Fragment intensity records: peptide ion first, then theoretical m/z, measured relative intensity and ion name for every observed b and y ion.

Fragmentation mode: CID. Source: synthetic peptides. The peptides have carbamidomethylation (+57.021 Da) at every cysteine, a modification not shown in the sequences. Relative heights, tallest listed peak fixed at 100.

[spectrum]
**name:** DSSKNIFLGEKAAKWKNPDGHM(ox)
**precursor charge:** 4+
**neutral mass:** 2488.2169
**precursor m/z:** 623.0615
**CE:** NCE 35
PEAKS
  (1489.801, 1) [b_14]
  (1361.706, 1) [b_13]
  (1290.669, 1) [b_12]
  (1270.600, 1) [y_11]
  (1219.632, 1) [b_11]
  (1199.563, 1) [y_10]
  (1128.526, 1) [y_9]
  (1100.570, 1) [y_19++]
  (1094.063, 3) [b_20++]
  (1091.537, 8) [b_10]
  (1065.553, 2) [b_19++]
  (1036.523, 3) [y_18++]
  (1000.431, 5) [y_8]
  (979.501, 2) [y_17++]
  (962.494, 4) [b_9]
  (959.513, 3) [b_17++]
  (922.959, 5) [y_16++]
  (905.473, 7) [b_8]
  (902.491, 8) [b_16++]
  (849.425, 24) [y_15++]
  (838.444, 11) [b_15++]
  (814.351, 9) [y_7]
  (792.883, 34) [y_14++]
  (792.389, 34) [b_7]
  (775.398, 100) [b_21+++]
  (764.372, 22) [y_13++]
  (763.060, 23) [y_20+++]
  (745.404, 17) [b_14++]
  (734.049, 20) [y_19+++]
  (729.711, 7) [b_20+++]
  (710.704, 82) [b_19+++]
  (699.851, 10) [y_12++]
  (691.351, 32) [y_18+++]
  (686.256, 38) [y_6]
  (681.357, 9) [b_13++]
  (672.362, 12) [b_18+++]
  (653.337, 8) [y_17+++]
  (645.320, 19) [b_6]
  (635.803, 21) [y_11++]
  (615.642, 8) [y_16+++]
  (610.320, 27) [b_11++]
  (600.285, 21) [y_10++]
  (572.213, 77) [y_5]
  (566.619, 30) [y_15+++]
  (564.766, 5) [y_9++]
  (559.298, 15) [b_15+++]
  (546.272, 22) [b_10++]
  (532.236, 11) [b_5]
  (528.924, 19) [y_14+++]
  (509.917, 6) [y_13+++]
  (500.719, 7) [y_8++]
  (497.272, 3) [b_14+++]
  (475.161, 6) [y_4]
  (466.903, 9) [y_12+++]
  (454.574, 2) [b_13+++]
  (453.240, 5) [b_8++]
  (430.894, 3) [b_12+++]
  (424.205, 4) [y_11+++]
  (418.193, 4) [b_4]
  (407.679, 10) [y_7++]
  (407.215, 10) [b_11+++]
  (400.526, 5) [y_10+++]
  (396.698, 5) [b_7++]
  (360.134, 19) [y_3]
  (334.148, 1) [y_8+++]
  (323.164, 1) [b_6++]
  (303.112, 3) [y_2]
  (290.098, 1) [b_3]
  (286.610, 5) [y_5++]
  (272.122, 3) [y_7+++]
  (238.084, 1) [y_4++]
  (203.066, 2) [b_2]

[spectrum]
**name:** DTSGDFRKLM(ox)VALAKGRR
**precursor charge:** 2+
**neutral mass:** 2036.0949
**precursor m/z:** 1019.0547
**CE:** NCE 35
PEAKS
  (1862.990, 16) [b_17]
  (1821.028, 2) [y_16]
  (1706.889, 1) [b_16]
  (1676.974, 1) [y_14]
  (1649.868, 1) [b_15]
  (1561.947, 1) [y_13]
  (1450.736, 1) [b_13]
  (1337.652, 1) [b_12]
  (1266.615, 1) [b_11]
  (1258.778, 2) [y_11]
  (1167.546, 1) [b_10]
  (1130.683, 1) [y_10]
  (1020.511, 1) [b_9]
  (961.541, 100) [y_17++]
  (931.999, 45) [b_17++]
  (911.017, 8) [y_16++]
  (907.427, 3) [b_8]
  (870.563, 3) [y_8]
  (867.501, 1) [y_15++]
  (853.948, 1) [b_16++]
  (838.991, 4) [y_14++]
  (825.438, 1) [b_15++]
  (781.477, 83) [y_13++]
  (779.332, 2) [b_7]
  (771.495, 1) [y_7]
  (725.872, 1) [b_13++]
  (707.943, 1) [y_12++]
  (700.458, 1) [y_6]
  (669.330, 1) [b_12++]
  (633.811, 1) [b_11++]
  (623.231, 1) [b_6]
  (587.374, 1) [y_5]
  (584.277, 1) [b_10++]
  (516.336, 1) [y_4]
  (509.303, 1) [y_9++]
  (388.242, 1) [y_3]
  (361.135, 1) [b_4]
  (331.220, 1) [y_2]

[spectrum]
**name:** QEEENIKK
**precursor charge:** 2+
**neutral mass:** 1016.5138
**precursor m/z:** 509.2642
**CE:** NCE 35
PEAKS
  (889.463, 7) [y_7]
  (871.416, 5) [b_7]
  (760.420, 4) [y_6]
  (743.321, 2) [b_6]
  (631.377, 6) [y_5]
  (630.237, 21) [b_5]
  (516.194, 1) [b_4]
  (502.335, 100) [y_4]
  (445.235, 7) [y_7++]
  (436.211, 5) [b_7++]
  (387.151, 14) [b_3]
  (316.192, 4) [y_5++]
  (275.208, 10) [y_2]
  (258.108, 6) [b_2]
  (147.113, 2) [y_1]

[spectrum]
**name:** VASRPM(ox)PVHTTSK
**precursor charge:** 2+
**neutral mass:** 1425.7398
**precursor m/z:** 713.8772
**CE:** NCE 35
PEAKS
  (1256.642, 4) [y_11]
  (1193.609, 20) [b_11]
  (1092.562, 29) [b_10]
  (1013.508, 23) [y_9]
  (991.514, 100) [b_9]
  (854.455, 93) [b_8]
  (769.420, 20) [y_7]
  (755.387, 19) [b_7]
  (664.343, 92) [y_12++]
  (658.334, 42) [b_6]
  (628.824, 28) [y_11++]
  (597.308, 66) [b_11++]
  (585.308, 15) [y_10++]
  (573.299, 57) [y_5]
  (546.785, 32) [b_10++]
  (507.258, 11) [y_9++]
  (436.240, 61) [y_4]
  (414.246, 68) [b_4]
  (385.214, 7) [y_7++]
  (335.193, 19) [y_3]
  (234.145, 6) [y_2]

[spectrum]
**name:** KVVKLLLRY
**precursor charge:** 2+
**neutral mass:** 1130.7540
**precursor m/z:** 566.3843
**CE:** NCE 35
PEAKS
  (1003.666, 25) [y_8]
  (950.687, 3) [b_8]
  (904.598, 84) [y_7]
  (805.529, 59) [y_6]
  (794.586, 7) [b_7]
  (681.502, 8) [b_6]
  (677.434, 90) [y_5]
  (568.418, 1) [b_5]
  (564.350, 1) [y_4]
  (502.337, 39) [y_8++]
  (475.847, 100) [b_8++]
  (455.334, 15) [b_4]
  (452.803, 26) [y_7++]
  (451.266, 24) [y_3]
  (403.268, 18) [y_6++]
  (397.797, 1) [b_7++]
  (341.255, 3) [b_6++]
  (339.221, 2) [y_5++]
  (338.182, 9) [y_2]
  (327.239, 15) [b_3]
  (228.171, 14) [b_2]
  (182.081, 3) [y_1]

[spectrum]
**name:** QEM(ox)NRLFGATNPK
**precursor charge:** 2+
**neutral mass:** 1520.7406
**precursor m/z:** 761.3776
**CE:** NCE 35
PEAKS
  (1393.689, 4) [y_12]
  (1375.642, 11) [b_12]
  (1278.590, 98) [b_11]
  (1264.647, 5) [y_11]
  (1164.547, 37) [b_10]
  (1117.611, 5) [y_10]
  (1063.499, 20) [b_9]
  (1003.568, 11) [y_9]
  (992.462, 6) [b_8]
  (935.440, 32) [b_7]
  (847.467, 8) [y_8]
  (788.372, 10) [b_6]
  (734.383, 43) [y_7]
  (697.348, 55) [y_12++]
  (688.325, 25) [b_12++]
  (675.288, 9) [b_5]
  (639.798, 100) [b_11++]
  (632.827, 59) [y_11++]
  (587.315, 38) [y_6]
  (582.777, 6) [b_10++]
  (559.309, 5) [y_10++]
  (532.253, 4) [b_9++]
  (530.293, 8) [y_5]
  (519.187, 2) [b_4]
  (502.288, 8) [y_9++]
  (468.224, 7) [b_7++]
  (459.256, 13) [y_4]
  (424.237, 4) [y_8++]
  (358.208, 15) [y_3]
  (294.161, 1) [y_6++]
  (258.108, 18) [b_2]
  (244.166, 35) [y_2]

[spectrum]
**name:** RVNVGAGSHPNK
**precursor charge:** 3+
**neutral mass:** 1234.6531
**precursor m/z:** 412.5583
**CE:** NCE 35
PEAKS
  (1079.559, 1) [y_11]
  (980.491, 1) [y_10]
  (975.512, 1) [b_10]
  (878.459, 3) [b_9]
  (767.379, 13) [y_8]
  (741.400, 16) [b_8]
  (710.358, 24) [y_7]
  (654.368, 14) [b_7]
  (639.321, 48) [y_6]
  (597.347, 29) [b_6]
  (582.299, 20) [y_5]
  (545.281, 100) [b_11++]
  (540.283, 2) [y_11++]
  (526.310, 97) [b_5]
  (495.267, 29) [y_4]
  (488.260, 29) [b_10++]
  (469.288, 76) [b_4]
  (439.733, 55) [b_9++]
  (433.728, 7) [y_9++]
  (384.193, 54) [y_8++]
  (371.204, 27) [b_8++]
  (370.220, 93) [b_3]
  (358.208, 91) [y_3]
  (355.683, 50) [y_7++]
  (327.688, 20) [b_7++]
  (320.164, 39) [y_6++]
  (299.177, 20) [b_6++]
  (291.653, 8) [y_5++]
  (263.658, 38) [b_5++]
  (261.156, 5) [y_2]
  (256.177, 1) [b_2]
  (248.137, 10) [y_4++]
  (235.148, 13) [b_4++]
  (185.614, 1) [b_3++]
  (147.113, 19) [y_1]
  (131.081, 1) [y_2++]

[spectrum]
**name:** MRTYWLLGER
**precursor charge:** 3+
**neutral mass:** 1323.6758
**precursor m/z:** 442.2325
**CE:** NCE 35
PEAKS
  (964.507, 1) [b_7]
  (851.423, 13) [b_6]
  (773.430, 1) [y_6]
  (738.339, 8) [b_5]
  (597.325, 1) [y_9++]
  (587.351, 7) [y_5]
  (575.789, 1) [b_9++]
  (552.260, 2) [b_4]
  (519.274, 1) [y_8++]
  (511.268, 5) [b_8++]
  (482.757, 100) [b_7++]
  (474.267, 50) [y_4]
  (468.751, 15) [y_7++]
  (426.215, 67) [b_6++]
  (389.197, 1) [b_3]
  (387.219, 3) [y_6++]
  (369.673, 13) [b_5++]
  (361.183, 69) [y_3]
  (304.162, 4) [y_2]
  (294.179, 7) [y_5++]
  (288.149, 1) [b_2]
  (276.634, 1) [b_4++]
  (237.637, 15) [y_4++]
  (195.102, 1) [b_3++]
  (181.095, 1) [y_3++]
  (175.119, 1) [y_1]

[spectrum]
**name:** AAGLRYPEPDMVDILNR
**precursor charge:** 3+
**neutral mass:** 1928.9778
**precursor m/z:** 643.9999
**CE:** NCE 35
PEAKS
  (1415.662, 1) [b_13]
  (1298.641, 1) [y_11]
  (1201.588, 5) [y_10]
  (1201.567, 5) [b_11]
  (1072.546, 18) [y_9]
  (1070.526, 9) [b_10]
  (975.493, 10) [y_8]
  (955.500, 1) [b_9]
  (929.978, 6) [y_16++]
  (894.459, 79) [y_15++]
  (878.440, 6) [b_16++]
  (865.948, 9) [y_14++]
  (860.466, 33) [y_7]
  (858.447, 77) [b_8]
  (821.419, 35) [b_15++]
  (809.406, 19) [y_13++]
  (764.877, 48) [b_14++]
  (731.356, 12) [y_12++]
  (729.425, 37) [y_6]
  (729.404, 37) [b_7]
  (708.335, 33) [b_13++]
  (650.821, 12) [b_12++]
  (632.352, 43) [b_6]
  (630.357, 97) [y_5]
  (601.298, 81) [y_10++]
  (601.287, 81) [b_11++]
  (536.776, 100) [y_9++]
  (535.767, 24) [b_10++]
  (515.330, 22) [y_4]
  (488.250, 5) [y_8++]
  (478.253, 7) [b_9++]
  (469.288, 8) [b_5]
  (430.737, 10) [y_7++]
  (429.727, 20) [b_8++]
  (402.246, 31) [y_3]
  (365.216, 5) [y_6++]
  (365.206, 5) [b_7++]
  (316.679, 2) [b_6++]
  (313.187, 3) [b_4]
  (289.162, 13) [y_2]
  (258.169, 1) [y_4++]
  (235.148, 2) [b_5++]
  (201.627, 2) [y_3++]
  (200.103, 1) [b_3]

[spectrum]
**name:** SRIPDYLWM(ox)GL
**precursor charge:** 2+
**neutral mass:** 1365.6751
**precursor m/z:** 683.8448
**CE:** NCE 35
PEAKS
  (1235.588, 2) [b_10]
  (1178.566, 10) [b_9]
  (1123.549, 7) [y_9]
  (1031.531, 46) [b_8]
  (1010.465, 28) [y_8]
  (913.412, 2) [y_7]
  (845.452, 71) [b_7]
  (798.385, 12) [y_6]
  (732.367, 32) [b_6]
  (640.329, 2) [y_10++]
  (635.322, 23) [y_5]
  (618.298, 47) [b_10++]
  (589.787, 100) [b_9++]
  (569.304, 19) [b_5]
  (522.238, 43) [y_4]
  (516.269, 7) [b_8++]
  (454.277, 2) [b_4]
  (423.229, 2) [b_7++]
  (357.224, 18) [b_3]
  (336.159, 23) [y_3]
  (285.156, 1) [b_5++]
  (244.140, 8) [b_2]

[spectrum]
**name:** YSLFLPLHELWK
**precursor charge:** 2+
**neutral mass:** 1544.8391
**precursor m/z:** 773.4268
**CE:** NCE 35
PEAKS
  (1399.741, 4) [b_11]
  (1382.783, 1) [y_11]
  (1295.751, 2) [y_10]
  (1213.662, 5) [b_10]
  (1182.667, 11) [y_9]
  (1100.578, 2) [b_9]
  (1035.599, 24) [y_8]
  (971.535, 3) [b_8]
  (922.515, 100) [y_7]
  (834.476, 1) [b_7]
  (825.462, 3) [y_6]
  (721.392, 2) [b_6]
  (712.378, 5) [y_5]
  (700.374, 1) [b_11++]
  (691.895, 5) [y_11++]
  (648.379, 13) [y_10++]
  (624.339, 5) [b_5]
  (607.334, 2) [b_10++]
  (591.837, 4) [y_9++]
  (575.319, 4) [y_4]
  (518.303, 2) [y_8++]
  (511.255, 5) [b_4]
  (486.271, 1) [b_8++]
  (461.761, 6) [y_7++]
  (446.276, 1) [y_3]
  (413.235, 1) [y_6++]
  (364.187, 3) [b_3]
  (333.192, 2) [y_2]
  (251.103, 1) [b_2]